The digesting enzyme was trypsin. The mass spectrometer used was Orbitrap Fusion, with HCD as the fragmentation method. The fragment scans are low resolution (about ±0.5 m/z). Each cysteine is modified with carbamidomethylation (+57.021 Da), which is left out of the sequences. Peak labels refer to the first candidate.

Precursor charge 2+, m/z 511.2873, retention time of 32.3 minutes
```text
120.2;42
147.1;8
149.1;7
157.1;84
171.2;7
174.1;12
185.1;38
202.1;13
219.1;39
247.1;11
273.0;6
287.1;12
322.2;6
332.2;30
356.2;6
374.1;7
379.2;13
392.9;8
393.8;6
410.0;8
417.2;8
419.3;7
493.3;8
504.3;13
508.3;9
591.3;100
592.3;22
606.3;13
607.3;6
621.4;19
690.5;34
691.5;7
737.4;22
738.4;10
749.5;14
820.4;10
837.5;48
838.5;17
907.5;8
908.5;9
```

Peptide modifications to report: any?
No, there is none to report.

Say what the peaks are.
147.1 (y_1 +K) | 417.2 (y_5) | 504.3 (y_6 +S) | 591.3 (y_7 +S) | 690.5 (y_8 +V) | 837.5 (y_9 +F) | 419.3 (y_9²⁺) | 185.1 (b_2 +AI) | 332.2 (b_3 +F) | 820.4 (y_9-NH3) | 157.1 (a_2) | 120.2 (imm. F) | 592.3 (y_7 13C) | 691.5 (y_8 13C) | 838.5 (y_9 13C)

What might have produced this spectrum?
AIFVSSGAAAK 0.99

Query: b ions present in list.
b2 and b3.